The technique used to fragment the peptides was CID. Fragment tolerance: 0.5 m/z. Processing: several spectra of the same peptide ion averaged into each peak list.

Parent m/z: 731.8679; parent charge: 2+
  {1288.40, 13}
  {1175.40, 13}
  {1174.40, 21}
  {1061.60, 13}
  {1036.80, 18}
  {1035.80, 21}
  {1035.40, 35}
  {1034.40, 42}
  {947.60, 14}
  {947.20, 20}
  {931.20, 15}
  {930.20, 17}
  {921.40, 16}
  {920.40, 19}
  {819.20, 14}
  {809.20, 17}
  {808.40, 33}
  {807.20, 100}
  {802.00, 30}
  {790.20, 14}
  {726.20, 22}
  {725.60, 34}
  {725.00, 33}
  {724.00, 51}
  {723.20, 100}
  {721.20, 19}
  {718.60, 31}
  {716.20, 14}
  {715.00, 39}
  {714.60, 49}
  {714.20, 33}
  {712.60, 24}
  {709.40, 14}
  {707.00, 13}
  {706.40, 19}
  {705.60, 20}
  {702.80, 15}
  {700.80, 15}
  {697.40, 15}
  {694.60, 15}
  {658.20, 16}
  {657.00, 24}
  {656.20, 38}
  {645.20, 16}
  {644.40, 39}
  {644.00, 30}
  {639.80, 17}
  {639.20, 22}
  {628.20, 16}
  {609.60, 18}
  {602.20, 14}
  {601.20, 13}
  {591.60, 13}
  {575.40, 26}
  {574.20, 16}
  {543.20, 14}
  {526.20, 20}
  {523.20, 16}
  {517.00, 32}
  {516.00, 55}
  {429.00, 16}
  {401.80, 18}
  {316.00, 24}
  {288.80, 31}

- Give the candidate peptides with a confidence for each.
  - DEALNIYQNLNR (confidence 99%)

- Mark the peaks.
  y2 (288.80) | b3 (316.00) | b4 (429.00) | y4 (516.00) | b5-NH3 (526.20) | b5 (543.20) | y9²⁺ (574.20) | y10²⁺ (609.60) | b6-NH3 (639.20) | y5 (644.40) | b6 (656.20) | y6-NH3 (790.20) | y6 (807.20) | b7 (819.20) | y7 (920.40) | b8-NH3 (930.20) | b8 (947.20) | y8 (1034.40) | y8 iso1 (1035.40) | b10 (1174.40) | b10 iso1 (1175.40) | b11 (1288.40)

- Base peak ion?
  The ion y6 gives the peak at m/z 807.20; it corresponds to the last 6 residues (YQNLNR), charge 1+.

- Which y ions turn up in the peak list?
  y2, y4, y5, y6, y7, y8, y9 and y10.

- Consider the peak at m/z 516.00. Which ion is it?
  m/z 516.00 = y4; the last 4 residues (NLNR), charge 1+.

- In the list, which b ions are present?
  b3, b4, b5, b6, b7, b8, b10 and b11.